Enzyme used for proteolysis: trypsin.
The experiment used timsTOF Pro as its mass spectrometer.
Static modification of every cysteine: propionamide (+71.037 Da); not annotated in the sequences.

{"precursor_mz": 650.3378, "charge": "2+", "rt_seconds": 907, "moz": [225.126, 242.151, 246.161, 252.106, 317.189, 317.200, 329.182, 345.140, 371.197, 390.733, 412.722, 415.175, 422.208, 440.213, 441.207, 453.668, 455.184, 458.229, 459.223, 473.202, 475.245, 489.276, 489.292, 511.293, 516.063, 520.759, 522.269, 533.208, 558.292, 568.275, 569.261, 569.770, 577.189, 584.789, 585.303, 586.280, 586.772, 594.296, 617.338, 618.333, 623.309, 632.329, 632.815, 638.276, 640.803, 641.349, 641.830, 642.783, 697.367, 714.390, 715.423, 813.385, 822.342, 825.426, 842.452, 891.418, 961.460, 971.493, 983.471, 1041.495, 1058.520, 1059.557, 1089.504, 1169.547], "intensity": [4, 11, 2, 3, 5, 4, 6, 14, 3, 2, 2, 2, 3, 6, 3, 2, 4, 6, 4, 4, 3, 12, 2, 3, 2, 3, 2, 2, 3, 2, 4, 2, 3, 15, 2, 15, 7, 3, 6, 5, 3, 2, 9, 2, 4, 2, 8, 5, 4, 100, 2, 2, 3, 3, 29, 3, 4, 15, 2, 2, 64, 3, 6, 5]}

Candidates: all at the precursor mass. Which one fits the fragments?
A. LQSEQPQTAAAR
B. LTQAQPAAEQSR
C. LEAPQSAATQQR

A
Count of matched b and y ions: 13 for A, 0 for B and 0 for C.

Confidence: 99%
Peak labels: 714.390 = y7+, 1058.520 = y10+, 842.452 = y8+, 586.280 = b5+, 584.789 = y11-H2O++, 971.493 = y9+, 345.140 = internal-QSE, 489.276 = y5+, 242.151 = b2+, 641.830 = parent-NH3++, 329.182 = b3+, 617.338 = y6+, 440.213 = b4-H2O+, 458.229 = b4+, 1169.547 = y11-NH3+, 317.189 = y3+, 225.126 = b2-NH3+, 697.367 = y7-NH3+, 473.202 = internal-QSEQ, 569.261 = b5-NH3+, 558.292 = a5+, 371.197 = y4-NH3+, 520.759 = y10-H2O++, 825.426 = y8-NH3+, 246.161 = y2+, 1041.495 = y10-NH3+, 983.471 = b9+, 568.275 = b5-H2O+, 412.722 = y8-H2O++